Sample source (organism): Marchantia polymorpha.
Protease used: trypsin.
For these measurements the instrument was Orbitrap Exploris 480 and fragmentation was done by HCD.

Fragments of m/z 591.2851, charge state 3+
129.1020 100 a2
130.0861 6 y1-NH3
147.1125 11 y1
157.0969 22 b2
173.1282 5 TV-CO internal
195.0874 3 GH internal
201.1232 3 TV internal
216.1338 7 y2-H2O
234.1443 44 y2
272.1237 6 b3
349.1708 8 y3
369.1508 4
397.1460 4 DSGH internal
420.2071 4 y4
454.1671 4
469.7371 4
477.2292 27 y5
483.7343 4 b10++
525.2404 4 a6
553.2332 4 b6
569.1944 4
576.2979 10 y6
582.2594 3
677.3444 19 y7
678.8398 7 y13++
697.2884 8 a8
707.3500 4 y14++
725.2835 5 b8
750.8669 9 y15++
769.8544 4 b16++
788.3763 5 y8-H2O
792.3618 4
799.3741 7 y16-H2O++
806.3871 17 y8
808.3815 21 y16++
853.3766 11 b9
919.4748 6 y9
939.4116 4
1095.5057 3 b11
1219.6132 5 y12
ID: GVDSGHGDKIETVGADSK 99%
Modifications: none | Calculated monoisotopic mass: 1770.8384 Da | Bonds covered: 15 of 17 | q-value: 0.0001 | Observed mass: 1770.833 Da | Residues the ladder does not order: G1-V2, G7-D8